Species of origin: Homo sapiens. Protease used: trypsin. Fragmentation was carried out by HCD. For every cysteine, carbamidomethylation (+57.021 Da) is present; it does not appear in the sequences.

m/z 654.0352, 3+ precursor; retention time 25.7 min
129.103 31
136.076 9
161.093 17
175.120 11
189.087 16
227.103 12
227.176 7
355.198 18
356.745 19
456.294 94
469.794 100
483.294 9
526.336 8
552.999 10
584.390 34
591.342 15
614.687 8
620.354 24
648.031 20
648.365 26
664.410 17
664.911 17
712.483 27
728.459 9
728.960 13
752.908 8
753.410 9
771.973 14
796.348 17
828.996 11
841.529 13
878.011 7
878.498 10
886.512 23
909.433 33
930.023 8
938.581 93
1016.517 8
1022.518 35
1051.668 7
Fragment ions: 175.12 (y1 +R), 456.29 (y4 +PLA), 584.39 (y5 +K), 712.48 (y6 +K), 356.75 (y6^2), 841.53 (y7 +E), 938.58 (y8 +P), 469.79 (y8^2), 1051.67 (y9 +L), 526.34 (y9^2), 664.41 (y11^2 +YL), 728.46 (y12^2 +K), 771.97 (y13^2 +S), 829.00 (y14^2 +N), 553.00 (y14^3), 886.51 (y15^2 +D), 591.34 (y15^3), 930.02 (y16^2 +S), 620.35 (y16^3), 189.09 (b2 +TS), 796.35 (b7), 909.43 (b8 +L), 1022.52 (b9 +L), 752.91 (b13^2), 161.09 (a2), 648.03 (precursor-18^3), 648.37 (precursor-17^3), 227.10 (PE internal), 227.18 (LL internal), 355.20 (PEK internal), 483.29 (PEKK internal), 136.08 (Imm-Y), 664.91 (y11^2 iso1), 728.96 (y12^2 iso1), 753.41 (b13^2 iso1)
Best match: TSDNSKYLLPEKKPLAR
Confidence: very high
Modified residues: none | Error: +2.5 ppm | Intensity explained: 93% | Backbone bonds with an ion: 14 of 16 | From protein: Ankyrin repeat domain-containing protein 55 (ANKRD55, Q3KP44) | Protein positions: 410-426 | Taxon: Homo sapiens | Neutral mass: 1959.084 Da | Order not shown by the fragments: P14-A16